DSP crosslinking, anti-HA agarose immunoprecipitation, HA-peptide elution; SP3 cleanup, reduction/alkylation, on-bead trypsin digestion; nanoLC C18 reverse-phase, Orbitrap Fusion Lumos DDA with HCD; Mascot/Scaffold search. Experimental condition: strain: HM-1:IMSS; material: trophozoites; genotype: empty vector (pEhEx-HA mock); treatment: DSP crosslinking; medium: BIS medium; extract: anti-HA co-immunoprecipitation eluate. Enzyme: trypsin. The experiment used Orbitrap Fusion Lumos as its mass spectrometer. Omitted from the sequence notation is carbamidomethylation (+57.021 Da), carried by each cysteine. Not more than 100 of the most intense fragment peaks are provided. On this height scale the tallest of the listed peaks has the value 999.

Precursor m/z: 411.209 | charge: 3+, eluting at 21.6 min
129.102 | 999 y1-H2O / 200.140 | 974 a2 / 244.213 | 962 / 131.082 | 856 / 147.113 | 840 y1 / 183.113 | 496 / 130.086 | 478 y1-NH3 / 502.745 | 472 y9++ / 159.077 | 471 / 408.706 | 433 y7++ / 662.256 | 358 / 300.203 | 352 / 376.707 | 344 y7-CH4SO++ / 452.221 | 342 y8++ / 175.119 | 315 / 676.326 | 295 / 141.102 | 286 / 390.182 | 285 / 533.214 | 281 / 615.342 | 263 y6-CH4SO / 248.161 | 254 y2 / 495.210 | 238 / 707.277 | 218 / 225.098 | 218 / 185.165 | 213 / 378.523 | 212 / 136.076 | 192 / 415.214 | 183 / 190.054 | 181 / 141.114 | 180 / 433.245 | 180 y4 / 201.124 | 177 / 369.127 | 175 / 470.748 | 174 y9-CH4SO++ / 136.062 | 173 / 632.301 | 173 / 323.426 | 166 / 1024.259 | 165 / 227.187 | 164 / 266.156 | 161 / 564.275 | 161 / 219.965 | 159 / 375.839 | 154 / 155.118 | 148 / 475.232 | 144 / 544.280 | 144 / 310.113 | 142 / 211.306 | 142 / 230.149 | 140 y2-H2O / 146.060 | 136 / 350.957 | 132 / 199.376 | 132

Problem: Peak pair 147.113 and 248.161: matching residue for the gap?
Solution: The interval measures 101.048 and matches threonine (T), residue mass 101.048.

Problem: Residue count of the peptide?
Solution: 11 residues.

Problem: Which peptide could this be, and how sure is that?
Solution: NLTSHM(ox)VNATK, probability 99%